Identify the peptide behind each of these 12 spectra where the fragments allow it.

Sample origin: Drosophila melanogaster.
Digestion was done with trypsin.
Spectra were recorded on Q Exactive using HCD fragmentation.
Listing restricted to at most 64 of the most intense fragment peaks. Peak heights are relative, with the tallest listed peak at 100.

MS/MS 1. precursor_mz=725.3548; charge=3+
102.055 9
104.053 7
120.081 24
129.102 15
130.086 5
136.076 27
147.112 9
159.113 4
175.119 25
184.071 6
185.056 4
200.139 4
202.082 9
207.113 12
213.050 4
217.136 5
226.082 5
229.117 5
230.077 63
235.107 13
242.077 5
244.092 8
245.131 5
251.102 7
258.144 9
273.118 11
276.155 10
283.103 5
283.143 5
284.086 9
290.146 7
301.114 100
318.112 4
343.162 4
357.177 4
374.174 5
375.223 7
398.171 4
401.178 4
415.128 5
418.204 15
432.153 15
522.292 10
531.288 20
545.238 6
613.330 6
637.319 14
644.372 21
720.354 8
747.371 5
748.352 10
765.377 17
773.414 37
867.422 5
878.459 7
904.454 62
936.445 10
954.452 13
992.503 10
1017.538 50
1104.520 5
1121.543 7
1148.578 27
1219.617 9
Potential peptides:
#1 YALKDEFSVENLQDFVEK 90%
What each peak is:
102.055 → imm E
120.081 → imm F
129.102 → y1-H2O
130.086 → y1-NH3
136.076 → imm Y
147.112 → y1
207.113 → a2
235.107 → b2
258.144 → y2-H2O
276.155 → y2
343.162 → VEN internal
357.177 → ENL internal
375.223 → y3
522.292 → y4
637.319 → y5
720.354 → b6
747.371 → y6-H2O
748.352 → y6-NH3
765.377 → y6
867.422 → b7
878.459 → y7
936.445 → b8-H2O
954.452 → b8
992.503 → y8
1104.520 → y9-NH3
1121.543 → y9

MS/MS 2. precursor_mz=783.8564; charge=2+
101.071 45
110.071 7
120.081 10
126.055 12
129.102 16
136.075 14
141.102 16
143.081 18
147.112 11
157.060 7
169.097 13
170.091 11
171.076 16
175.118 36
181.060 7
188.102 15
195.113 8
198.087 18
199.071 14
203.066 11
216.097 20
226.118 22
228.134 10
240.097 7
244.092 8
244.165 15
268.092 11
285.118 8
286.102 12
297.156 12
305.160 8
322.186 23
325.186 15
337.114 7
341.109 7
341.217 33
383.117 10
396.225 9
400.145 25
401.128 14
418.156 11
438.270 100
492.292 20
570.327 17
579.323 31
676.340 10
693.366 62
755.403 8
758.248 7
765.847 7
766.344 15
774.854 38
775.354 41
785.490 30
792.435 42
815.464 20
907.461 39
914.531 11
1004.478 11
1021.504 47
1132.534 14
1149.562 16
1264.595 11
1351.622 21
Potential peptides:
#1 QSSDQNDVNSGLFR 90%
What each peak is:
101.071 → a1
120.081 → imm F
175.118 → y1
188.102 → a2
198.087 → b2-H2O
199.071 → b2-NH3
203.066 → SD internal
216.097 → b2
244.092 → DQ internal
285.118 → b3-H2O
286.102 → b3-NH3
305.160 → y2-NH3
322.186 → y2
400.145 → b4-H2O
401.128 → b4-NH3
418.156 → b4
492.292 → y4
579.323 → y5
676.340 → y6-NH3
693.366 → y6
774.854 → precursor-H2O++
775.354 → precursor-H2O++ isotope
792.435 → y7
907.461 → y8
1004.478 → y9-NH3
1021.504 → y9
1132.534 → y10-NH3
1149.562 → y10
1264.595 → y11
1351.622 → y12

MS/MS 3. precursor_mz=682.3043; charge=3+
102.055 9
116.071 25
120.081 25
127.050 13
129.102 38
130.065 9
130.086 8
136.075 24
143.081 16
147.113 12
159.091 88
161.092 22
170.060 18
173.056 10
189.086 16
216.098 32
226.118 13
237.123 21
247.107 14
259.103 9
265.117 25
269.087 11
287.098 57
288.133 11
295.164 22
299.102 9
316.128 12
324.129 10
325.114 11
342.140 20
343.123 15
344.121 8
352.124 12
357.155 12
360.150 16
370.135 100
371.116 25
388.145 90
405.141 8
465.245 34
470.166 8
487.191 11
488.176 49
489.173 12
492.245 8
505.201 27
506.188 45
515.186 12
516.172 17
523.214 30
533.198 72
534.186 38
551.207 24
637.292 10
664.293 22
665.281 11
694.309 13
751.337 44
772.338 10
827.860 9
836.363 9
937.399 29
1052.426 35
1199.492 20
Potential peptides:
#1 STWETNKFNGEGGGDGGGFK 90%
What each peak is:
102.055 → imm E
120.081 → imm F
129.102 → y1-H2O
130.086 → y1-NH3
147.113 → y1
159.091 → imm W
161.092 → a2
189.086 → b2
287.098 → GGGD internal
357.155 → b3-H2O
465.245 → y5
637.292 → y7
694.309 → y8
751.337 → y9
937.399 → y11

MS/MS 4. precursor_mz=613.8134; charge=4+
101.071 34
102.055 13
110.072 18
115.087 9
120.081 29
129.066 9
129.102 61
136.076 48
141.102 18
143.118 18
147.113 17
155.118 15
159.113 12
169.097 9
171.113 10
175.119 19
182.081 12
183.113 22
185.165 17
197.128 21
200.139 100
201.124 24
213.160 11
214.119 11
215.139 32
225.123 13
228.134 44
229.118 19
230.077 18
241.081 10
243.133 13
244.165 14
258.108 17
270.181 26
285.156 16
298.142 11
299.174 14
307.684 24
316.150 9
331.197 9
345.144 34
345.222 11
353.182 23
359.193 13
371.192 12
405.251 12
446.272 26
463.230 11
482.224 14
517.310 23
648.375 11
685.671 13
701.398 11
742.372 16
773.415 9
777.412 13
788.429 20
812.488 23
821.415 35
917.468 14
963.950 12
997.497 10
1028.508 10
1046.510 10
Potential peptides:
#1 NIAVKDEIKEEHEESSPATGIR 99%
What each peak is:
102.055 → imm E
110.072 → imm H
175.119 → y1
200.139 → a2
228.134 → b2
299.174 → b3
307.684 → y6++
345.222 → y3
446.272 → y4
517.310 → y5
685.671 → y18+++
701.398 → y7
742.372 → y20+++
788.429 → y8
917.468 → y9
963.950 → y17++
1028.508 → y10-H2O
1046.510 → y10

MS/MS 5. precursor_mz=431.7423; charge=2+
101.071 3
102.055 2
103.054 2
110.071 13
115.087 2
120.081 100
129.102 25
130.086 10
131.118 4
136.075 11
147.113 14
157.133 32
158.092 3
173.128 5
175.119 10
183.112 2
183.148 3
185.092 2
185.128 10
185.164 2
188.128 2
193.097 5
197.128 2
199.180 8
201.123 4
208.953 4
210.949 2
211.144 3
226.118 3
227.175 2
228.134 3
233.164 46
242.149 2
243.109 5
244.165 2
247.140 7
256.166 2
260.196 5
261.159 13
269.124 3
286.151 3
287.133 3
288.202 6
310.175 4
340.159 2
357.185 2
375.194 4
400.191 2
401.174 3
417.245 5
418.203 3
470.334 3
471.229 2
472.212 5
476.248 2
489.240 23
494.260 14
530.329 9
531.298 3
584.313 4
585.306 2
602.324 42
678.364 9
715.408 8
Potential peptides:
#1 LFINAER 30%
#2 LFNIAER 25%
Two adjacent residues could be the other way round.
What each peak is for the first candidate:
102.055 → imm E
120.081 → imm F
158.092 → y1-NH3
175.119 → y1
228.134 → IN internal
233.164 → a2
261.159 → b2
286.151 → y2-H2O
287.133 → y2-NH3
357.185 → y3-H2O
375.194 → y3
471.229 → y4-H2O
472.212 → y4-NH3
489.240 → y4
584.313 → y5-H2O
602.324 → y5

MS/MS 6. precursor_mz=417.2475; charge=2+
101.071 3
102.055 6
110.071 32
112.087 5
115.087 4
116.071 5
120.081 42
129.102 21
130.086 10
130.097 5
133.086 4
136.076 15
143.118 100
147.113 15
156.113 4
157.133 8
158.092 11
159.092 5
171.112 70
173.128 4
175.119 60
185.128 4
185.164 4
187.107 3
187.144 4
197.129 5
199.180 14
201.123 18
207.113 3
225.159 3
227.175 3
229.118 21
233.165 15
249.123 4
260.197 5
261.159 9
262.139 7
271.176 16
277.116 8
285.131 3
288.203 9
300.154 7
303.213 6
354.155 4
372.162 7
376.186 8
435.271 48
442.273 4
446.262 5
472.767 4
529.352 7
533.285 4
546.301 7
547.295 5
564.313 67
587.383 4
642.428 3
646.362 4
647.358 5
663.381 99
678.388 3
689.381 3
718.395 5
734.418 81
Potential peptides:
#1 VAVEFLR 99%
What each peak is:
102.055 → imm E
112.087 → imm R-NH3
120.081 → imm F
143.118 → a2
158.092 → y1-NH3
171.112 → b2
175.119 → y1
201.123 → VE-CO internal
229.118 → VE internal
233.165 → FL-CO internal
249.123 → EF-CO internal
261.159 → FL internal
271.176 → y2-NH3
277.116 → EF internal
288.203 → y2
300.154 → AVE internal
376.186 → VEF internal
435.271 → y3
546.301 → y4-H2O
564.313 → y4
663.381 → y5
734.418 → y6

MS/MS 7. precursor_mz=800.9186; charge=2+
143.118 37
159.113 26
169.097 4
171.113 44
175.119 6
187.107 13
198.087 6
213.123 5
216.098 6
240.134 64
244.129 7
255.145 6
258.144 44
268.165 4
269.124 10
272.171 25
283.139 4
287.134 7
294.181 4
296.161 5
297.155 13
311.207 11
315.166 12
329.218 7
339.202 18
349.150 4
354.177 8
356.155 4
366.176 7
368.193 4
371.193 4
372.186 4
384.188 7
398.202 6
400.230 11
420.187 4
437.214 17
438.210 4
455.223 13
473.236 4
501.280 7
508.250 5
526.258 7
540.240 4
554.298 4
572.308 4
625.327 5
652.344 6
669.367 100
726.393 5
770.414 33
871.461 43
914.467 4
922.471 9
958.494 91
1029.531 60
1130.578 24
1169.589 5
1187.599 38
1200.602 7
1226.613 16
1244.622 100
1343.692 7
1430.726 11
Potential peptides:
#1 AVSVGGTASTTPATQPR 99%
What each peak is:
143.118 → a2
159.113 → VS-CO internal
169.097 → PA internal
171.113 → b2
175.119 → y1
187.107 → VS internal
198.087 → GGT-H2O internal
216.098 → GGT internal
240.134 → b3-H2O
244.129 → SVG internal
255.145 → y2-NH3
258.144 → b3
272.171 → y2
287.134 → GGTA internal
315.166 → VGGT internal
339.202 → b4-H2O
371.193 → TTPA internal
398.202 → PATQ internal
400.230 → y3
501.280 → y4
554.298 → b7-H2O
572.308 → b7
625.327 → b8-H2O
652.344 → y6-NH3
669.367 → y6
770.414 → y7
871.461 → y8
958.494 → y9
1130.578 → y11
1169.589 → y12-H2O
1187.599 → y12
1226.613 → y13-H2O
1244.622 → y13
1343.692 → y14
1430.726 → y15

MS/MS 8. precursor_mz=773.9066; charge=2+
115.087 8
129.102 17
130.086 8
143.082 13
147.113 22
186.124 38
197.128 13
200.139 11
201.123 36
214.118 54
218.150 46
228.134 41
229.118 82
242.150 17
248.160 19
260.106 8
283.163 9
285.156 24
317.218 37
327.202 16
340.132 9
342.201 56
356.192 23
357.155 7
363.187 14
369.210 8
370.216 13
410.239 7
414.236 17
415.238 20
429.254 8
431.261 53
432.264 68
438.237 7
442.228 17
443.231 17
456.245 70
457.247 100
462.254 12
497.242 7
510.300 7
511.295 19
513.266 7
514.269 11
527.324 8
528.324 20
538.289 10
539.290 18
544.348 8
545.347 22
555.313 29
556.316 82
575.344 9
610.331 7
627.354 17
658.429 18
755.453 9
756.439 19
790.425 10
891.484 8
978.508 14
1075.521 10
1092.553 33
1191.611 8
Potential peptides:
#1 AAVNVNSTSQIVDTK 99%
What each peak is:
115.087 → a2
129.102 → y1-H2O
130.086 → y1-NH3
143.082 → b2
147.113 → y1
242.150 → b3
248.160 → y2
356.192 → b4
363.187 → y3
438.237 → b5-NH3
462.254 → y4
575.344 → y5
790.425 → y7
891.484 → y8
978.508 → y9
1075.521 → y10-NH3
1092.553 → y10
1191.611 → y11

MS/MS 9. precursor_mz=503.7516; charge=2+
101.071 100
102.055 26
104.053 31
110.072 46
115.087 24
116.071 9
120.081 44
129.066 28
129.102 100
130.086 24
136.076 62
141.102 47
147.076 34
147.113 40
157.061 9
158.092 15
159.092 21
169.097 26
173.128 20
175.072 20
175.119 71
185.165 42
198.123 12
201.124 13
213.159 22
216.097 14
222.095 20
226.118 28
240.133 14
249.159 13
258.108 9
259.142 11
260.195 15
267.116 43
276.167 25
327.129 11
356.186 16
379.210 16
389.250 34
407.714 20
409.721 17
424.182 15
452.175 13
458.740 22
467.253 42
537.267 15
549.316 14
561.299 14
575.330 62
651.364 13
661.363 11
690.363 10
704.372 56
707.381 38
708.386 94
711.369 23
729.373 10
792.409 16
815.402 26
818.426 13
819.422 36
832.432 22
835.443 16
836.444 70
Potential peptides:
#1 SSQEWLTR 99%
What each peak is:
101.071 → imm Q
102.055 → imm E
147.076 → a2
157.061 → b2-H2O
158.092 → y1-NH3
159.092 → imm W
175.072 → b2
175.119 → y1
259.142 → y2-NH3
276.167 → y2
389.250 → y3
407.714 → y6-H2O++
575.330 → y4
704.372 → y5
815.402 → y6-NH3
832.432 → y6

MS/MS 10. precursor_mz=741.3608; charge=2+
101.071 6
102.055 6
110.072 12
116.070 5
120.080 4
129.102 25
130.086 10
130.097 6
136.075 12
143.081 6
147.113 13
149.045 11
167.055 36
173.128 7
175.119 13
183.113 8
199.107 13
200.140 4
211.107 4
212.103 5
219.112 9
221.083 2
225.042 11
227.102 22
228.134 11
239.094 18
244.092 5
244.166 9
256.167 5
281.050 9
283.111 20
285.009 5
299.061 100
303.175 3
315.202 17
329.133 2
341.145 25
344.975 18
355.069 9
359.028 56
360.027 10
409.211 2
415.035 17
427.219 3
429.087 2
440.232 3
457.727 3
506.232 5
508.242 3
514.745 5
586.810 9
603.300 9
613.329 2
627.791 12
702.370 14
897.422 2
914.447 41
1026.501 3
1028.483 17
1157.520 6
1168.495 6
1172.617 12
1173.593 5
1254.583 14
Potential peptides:
#1 LNPENPDVYHQR 99%
What each peak is:
101.071 → imm Q
102.055 → imm E
110.072 → imm H
136.075 → imm Y
175.119 → y1
200.140 → a2
211.107 → b2-NH3
228.134 → b2
303.175 → y2
341.145 → NPE internal
440.232 → y3
457.727 → y7++
506.232 → y8-NH3++
514.745 → y8++
603.300 → y4
627.791 → y10++
702.370 → y5
897.422 → y7-NH3
914.447 → y7
1028.483 → y8
1157.520 → y9
1254.583 → y10

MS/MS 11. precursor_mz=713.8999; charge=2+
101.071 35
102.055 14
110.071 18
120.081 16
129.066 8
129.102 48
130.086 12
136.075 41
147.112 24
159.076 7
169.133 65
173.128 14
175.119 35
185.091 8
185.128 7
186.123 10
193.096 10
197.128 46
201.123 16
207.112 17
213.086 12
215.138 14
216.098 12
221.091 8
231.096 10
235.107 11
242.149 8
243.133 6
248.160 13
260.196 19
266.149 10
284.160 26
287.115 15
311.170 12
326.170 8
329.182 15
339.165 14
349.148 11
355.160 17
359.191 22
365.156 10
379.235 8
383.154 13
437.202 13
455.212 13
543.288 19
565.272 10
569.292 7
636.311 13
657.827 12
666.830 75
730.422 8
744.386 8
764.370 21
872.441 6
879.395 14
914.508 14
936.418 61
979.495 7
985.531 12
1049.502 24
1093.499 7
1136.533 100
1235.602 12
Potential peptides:
#1 LSQILQSGQLPDK 90%
What each peak is:
101.071 → imm Q
129.102 → y1-H2O
130.086 → y1-NH3
147.112 → y1
173.128 → a2
201.123 → b2
311.170 → b3-H2O
329.182 → b3
359.191 → y3
744.386 → y7
872.441 → y8
985.531 → y9

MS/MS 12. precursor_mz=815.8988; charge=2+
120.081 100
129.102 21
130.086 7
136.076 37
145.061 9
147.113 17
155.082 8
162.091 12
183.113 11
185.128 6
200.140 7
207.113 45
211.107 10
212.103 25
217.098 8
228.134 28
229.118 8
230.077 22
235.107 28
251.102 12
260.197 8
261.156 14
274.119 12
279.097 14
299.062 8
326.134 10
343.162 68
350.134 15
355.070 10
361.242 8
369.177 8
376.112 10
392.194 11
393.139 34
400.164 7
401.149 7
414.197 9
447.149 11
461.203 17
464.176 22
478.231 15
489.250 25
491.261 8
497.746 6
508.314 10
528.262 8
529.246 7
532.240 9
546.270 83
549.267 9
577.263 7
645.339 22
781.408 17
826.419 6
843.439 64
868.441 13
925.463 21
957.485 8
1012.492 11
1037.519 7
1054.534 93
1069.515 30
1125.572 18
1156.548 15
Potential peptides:
#1 LNDYAPNPTVGPMNK 99%
What each peak is:
129.102 → y1-H2O
130.086 → y1-NH3
136.076 → imm Y
147.113 → y1
155.082 → GP internal
200.140 → a2
207.113 → YA-CO internal
211.107 → b2-NH3
212.103 → PN internal
228.134 → b2
230.077 → ND internal
235.107 → YA internal
251.102 → DY-CO internal
261.156 → y2
279.097 → DY internal
326.134 → b3-NH3
343.162 → b3
350.134 → DYA internal
392.194 → y3
393.139 → NDY internal
400.164 → GPMN internal
464.176 → NDYA internal
489.250 → y4
529.246 → y5-NH3
546.270 → y5
549.267 → a5
577.263 → b5
645.339 → y6
826.419 → y8-NH3
843.439 → y8
957.485 → y9
1054.534 → y10
1125.572 → y11